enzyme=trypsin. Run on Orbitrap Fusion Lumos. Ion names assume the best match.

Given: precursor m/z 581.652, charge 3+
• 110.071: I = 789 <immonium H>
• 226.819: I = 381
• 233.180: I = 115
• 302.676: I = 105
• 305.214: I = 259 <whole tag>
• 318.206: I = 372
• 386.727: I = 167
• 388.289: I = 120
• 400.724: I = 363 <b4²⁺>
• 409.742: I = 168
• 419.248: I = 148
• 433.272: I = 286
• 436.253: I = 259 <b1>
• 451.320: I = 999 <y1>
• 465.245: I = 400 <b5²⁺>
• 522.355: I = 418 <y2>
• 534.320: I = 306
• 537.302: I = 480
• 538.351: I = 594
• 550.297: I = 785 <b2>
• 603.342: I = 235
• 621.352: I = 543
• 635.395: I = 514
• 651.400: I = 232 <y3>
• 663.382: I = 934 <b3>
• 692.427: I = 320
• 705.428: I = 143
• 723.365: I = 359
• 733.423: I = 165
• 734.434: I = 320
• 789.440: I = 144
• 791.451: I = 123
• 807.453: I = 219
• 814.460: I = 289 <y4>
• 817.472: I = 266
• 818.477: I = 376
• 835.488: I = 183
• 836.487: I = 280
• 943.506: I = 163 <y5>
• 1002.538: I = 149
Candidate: (tmtpro)-MNLHEYQ(deam)AK(tmtpro) (75%); else (tmtpro)-MNIHEYQ(deam)AK(tmtpro) (25%)
Mass alone cannot separate the I and L versions.
Measured neutral mass: 1741.934 Da